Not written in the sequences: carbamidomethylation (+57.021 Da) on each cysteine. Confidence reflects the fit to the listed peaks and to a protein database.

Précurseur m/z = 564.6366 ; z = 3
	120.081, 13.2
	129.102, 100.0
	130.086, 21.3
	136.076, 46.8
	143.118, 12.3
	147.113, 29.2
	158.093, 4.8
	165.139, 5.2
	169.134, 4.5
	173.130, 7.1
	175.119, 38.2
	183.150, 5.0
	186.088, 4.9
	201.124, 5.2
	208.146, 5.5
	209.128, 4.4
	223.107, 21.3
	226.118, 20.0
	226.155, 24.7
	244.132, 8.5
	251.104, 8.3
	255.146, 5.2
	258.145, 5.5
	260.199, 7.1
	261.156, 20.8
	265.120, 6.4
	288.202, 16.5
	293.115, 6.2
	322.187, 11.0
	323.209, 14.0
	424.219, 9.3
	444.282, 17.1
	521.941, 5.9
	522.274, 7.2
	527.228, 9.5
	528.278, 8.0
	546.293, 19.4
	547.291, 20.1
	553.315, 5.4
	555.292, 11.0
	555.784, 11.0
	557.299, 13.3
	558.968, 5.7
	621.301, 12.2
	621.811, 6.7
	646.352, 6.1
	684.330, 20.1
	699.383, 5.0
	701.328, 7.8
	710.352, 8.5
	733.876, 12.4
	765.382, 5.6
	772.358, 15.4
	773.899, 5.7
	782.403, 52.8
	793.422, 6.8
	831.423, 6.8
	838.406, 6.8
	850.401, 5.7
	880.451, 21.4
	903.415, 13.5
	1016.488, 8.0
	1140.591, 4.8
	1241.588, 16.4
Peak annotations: 129.102 [y1-H2O], 130.086 [y1-NH3], 136.076 [immonium Y], 147.113 [y1], 208.146 [b2-H2O], 209.128 [b2-NH3], 226.155 [b2], 244.132 [y2-NH3], 261.156 [y2], 323.209 [b3], 424.219 [y3], 521.941 [y13+++], 522.274 [y13+++ 13C], 553.315 [b10++], 558.968 [parent-NH3+++], 621.301 [y10++], 701.328 [y5], 733.876 [y12++], 772.358 [y6], 773.899 [y13-NH3++], 782.403 [y13++], 1016.488 [y8], 1241.588 [y10]
Best hit: KPPKPQLMANYYNK
Conf.: 0.99
Modifications: none | Formula: C78H122N20O20S | Theoretical neutral mass: 1690.8865 Da | Precursor mass error: +0.9 ppm | Share of listed intensity explained: 50% | Cleavages seen: 11 of 13 | From protein: Eukaryotic translation initiation factor 3 subunit A (Eif3a, P23116) | Measured neutral mass: 1690.888 Da | Stretches of unproven order: P5-Q6, L7-M8

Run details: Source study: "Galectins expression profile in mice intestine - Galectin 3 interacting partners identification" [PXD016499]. Species: Mus musculus. Recorded for this sample: strain: C57BL/6; material: jejunum enterocytes. Cleaved with trypsin. Which fragmentation method? HCD.